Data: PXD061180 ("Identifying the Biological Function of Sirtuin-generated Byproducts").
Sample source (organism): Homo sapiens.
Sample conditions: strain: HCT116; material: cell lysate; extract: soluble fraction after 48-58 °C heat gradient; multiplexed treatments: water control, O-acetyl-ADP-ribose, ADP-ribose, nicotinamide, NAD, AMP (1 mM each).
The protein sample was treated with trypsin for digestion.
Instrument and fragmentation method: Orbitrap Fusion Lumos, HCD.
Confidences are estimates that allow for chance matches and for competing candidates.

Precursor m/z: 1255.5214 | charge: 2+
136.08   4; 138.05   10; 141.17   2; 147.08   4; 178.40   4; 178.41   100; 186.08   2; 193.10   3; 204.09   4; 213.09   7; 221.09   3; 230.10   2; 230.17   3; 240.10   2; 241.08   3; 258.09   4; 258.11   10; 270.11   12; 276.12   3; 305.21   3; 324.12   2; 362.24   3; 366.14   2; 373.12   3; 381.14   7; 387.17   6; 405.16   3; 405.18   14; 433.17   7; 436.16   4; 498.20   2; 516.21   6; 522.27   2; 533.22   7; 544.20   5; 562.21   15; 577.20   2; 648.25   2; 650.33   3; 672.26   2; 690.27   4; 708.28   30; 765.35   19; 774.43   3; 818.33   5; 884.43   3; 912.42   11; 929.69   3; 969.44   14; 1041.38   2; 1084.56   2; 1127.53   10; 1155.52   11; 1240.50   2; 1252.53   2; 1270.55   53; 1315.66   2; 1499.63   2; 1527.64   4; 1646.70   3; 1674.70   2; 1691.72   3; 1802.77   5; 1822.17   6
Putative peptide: [TMTpro]-GC[Carbamidomethyl]QDFGWDPC[Carbamidomethyl]FQPDGYEQ [0.99]
Calculated monoisotopic mass: 2509.0276 Da; Matched intensity: 54%; Bonds covered: 13 of 17; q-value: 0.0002; Protein: Inosine triphosphate pyrophosphatase (ITPA, Q9BY32); Location: 145-162; Protein's organism: Homo sapiens; Precursor neutral mass: 2509.028 Da; Cleavage: one end was not made by the enzyme; Stretches of unproven order: P9-C10, P13-Y16
Fragment assignments:
imm. Y: 136.08
y1: 147.08
y2-H2O: 258.11
int(PDG): 270.11
y2: 276.12
whole tag: 305.21
b1: 362.24
int(DPC[Carbamidomethyl]): 373.12
int(PC[Carbamidomethyl]F): 405.16
int(PDGY): 433.17
int(C[Carbamidomethyl]FQ): 436.16
b2: 522.27
int(PC[Carbamidomethyl]FQ): 533.22
int(PDGYE): 562.21
b3: 650.33
y6-H2O: 690.27
y6: 708.28
b4: 765.35
y7-H2O: 818.33
a5: 884.43
b5: 912.42
b6: 969.44
a7: 1127.53
b7: 1155.52
y10: 1240.50
b8-H2O: 1252.53
b8: 1270.55
a10: 1499.63
b10: 1527.64
a11: 1646.70
b11: 1674.70
b12: 1802.77